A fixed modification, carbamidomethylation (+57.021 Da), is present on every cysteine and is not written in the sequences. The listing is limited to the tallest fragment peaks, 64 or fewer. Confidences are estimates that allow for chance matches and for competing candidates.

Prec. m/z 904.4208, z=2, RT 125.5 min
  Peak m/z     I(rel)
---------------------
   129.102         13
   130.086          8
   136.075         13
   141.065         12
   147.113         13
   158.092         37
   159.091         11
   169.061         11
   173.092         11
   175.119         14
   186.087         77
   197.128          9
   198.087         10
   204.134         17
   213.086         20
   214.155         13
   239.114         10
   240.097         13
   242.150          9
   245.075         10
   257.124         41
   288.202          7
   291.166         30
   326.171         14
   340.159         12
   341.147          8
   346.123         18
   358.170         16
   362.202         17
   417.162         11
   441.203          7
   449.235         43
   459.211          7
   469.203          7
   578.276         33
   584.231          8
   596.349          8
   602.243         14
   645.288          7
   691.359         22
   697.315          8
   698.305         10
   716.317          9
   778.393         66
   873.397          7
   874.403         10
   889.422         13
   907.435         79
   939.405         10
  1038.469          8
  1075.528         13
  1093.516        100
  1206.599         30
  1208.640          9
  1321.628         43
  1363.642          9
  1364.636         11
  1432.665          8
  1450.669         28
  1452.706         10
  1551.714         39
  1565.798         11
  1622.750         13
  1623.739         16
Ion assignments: 147.113 -> y1; 204.134 -> y2; 291.166 -> y3; 362.202 -> y4; 449.235 -> y5; 578.276 -> y6; 691.359 -> y7; 778.393 -> y8; 907.435 -> y9; 1093.516 -> y10; 1206.599 -> y11; 1321.628 -> y12; 1450.669 -> y13; 1551.714 -> y14; 1622.750 -> y15; 186.087 -> b2; 257.124 -> b3; 358.170 -> b4; 602.243 -> b6; 129.102 -> y1-H2O; 130.086 -> y1-NH3; 889.422 -> y9-H2O; 1432.665 -> y13-H2O; 169.061 -> b2-NH3; 239.114 -> b3-H2O; 240.097 -> b3-NH3; 340.159 -> b4-H2O; 341.147 -> b4-NH3; 469.203 -> b5-H2O; 584.231 -> b6-H2O; 697.315 -> b7-H2O; 698.305 -> b7-NH3; 158.092 -> a2; 173.092 -> int(AT); 245.075 -> int(ED); 346.123 -> int(TED); 417.162 -> int(ATED); 459.211 -> int(TEDL); 159.091 -> Imm-W; 1623.739 -> y15 M+1
ID: NAATEDLWESLESASGK
How sure: 0.99
Also possible: none
Modified residues: none
Molecular formula: C76H118N20O31
Monoisotopic mass: 1806.8272 Da
Intensity explained: 80%
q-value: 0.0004
Organism: Mus musculus
Precursor neutral mass: 1806.827 Da
Order not fixed by the main ion series: N1-A2

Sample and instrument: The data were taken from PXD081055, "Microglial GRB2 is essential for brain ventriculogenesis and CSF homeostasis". Species of origin: Mus musculus. Sample conditions: material: whole brain; genotype: wild type (Grb2 fl/fl control). The protease here was trypsin. The measurements used Q Exactive Plus as the mass spectrometer and HCD for fragmentation.